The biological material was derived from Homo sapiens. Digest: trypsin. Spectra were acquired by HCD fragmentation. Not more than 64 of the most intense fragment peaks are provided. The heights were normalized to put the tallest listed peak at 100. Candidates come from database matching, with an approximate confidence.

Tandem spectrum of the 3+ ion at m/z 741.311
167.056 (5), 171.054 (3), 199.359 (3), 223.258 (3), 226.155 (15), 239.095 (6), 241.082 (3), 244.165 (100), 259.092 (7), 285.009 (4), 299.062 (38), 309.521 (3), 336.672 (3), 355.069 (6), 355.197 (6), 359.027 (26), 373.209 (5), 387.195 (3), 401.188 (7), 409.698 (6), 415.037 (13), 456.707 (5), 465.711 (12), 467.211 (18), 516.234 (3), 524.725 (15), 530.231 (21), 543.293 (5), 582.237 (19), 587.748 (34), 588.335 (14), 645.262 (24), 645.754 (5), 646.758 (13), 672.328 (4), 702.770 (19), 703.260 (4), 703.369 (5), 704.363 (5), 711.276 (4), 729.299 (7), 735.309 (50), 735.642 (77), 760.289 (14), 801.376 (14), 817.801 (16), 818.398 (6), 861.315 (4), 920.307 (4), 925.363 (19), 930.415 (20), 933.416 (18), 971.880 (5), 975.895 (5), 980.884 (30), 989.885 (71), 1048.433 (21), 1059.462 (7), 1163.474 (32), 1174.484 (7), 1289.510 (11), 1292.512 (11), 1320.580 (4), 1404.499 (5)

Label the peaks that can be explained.
226.16 (y2-H2O), 241.08 (EE-H2O internal), 244.17 (y2), 259.09 (EE internal), 336.67 (b5++), 355.20 (y3-H2O), 373.21 (y3), 401.19 (b6++), 409.70 (y7++), 456.71 (b7-H2O++), 465.71 (b7++), 467.21 (y8++), 524.73 (y9++), 530.23 (b8++), 543.29 (b4), 582.24 (y10++), 587.75 (b9++), 588.34 (y5), 645.26 (b10++), 646.76 (y11++), 672.33 (b5), 702.77 (b11++), 703.37 (y6), 711.28 (y12++), 735.31 (parent-H2O+++), 735.64 (parent-NH3+++), 760.29 (b12++), 801.38 (b6), 817.80 (b13++), 818.40 (y7), 861.32 (b14++), 925.36 (b15++), 930.42 (b7), 933.42 (y8), 980.88 (b16-H2O++), 989.89 (b16++), 1048.43 (y9), 1059.46 (b8), 1163.47 (y10), 1174.48 (b9), 1289.51 (b10), 1292.51 (y11)

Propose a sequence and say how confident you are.
1. RKEEEEEEDDDDDSKEPK - very high, 99%

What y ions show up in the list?
y2, y3, y5, y6, y7, y8, y9, y10, y11 and y12.

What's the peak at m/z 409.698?
It is y7++ at m/z 409.698: the last 7 residues (DDSKEPK), charge 2+.

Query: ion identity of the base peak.
The ion y2 gives the peak at m/z 244.165; it corresponds to the last 2 residues (PK), charge 1+.

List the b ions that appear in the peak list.
b4, b5, b6, b7, b8, b9, b10, b11, b12, b13, b14, b15 and b16.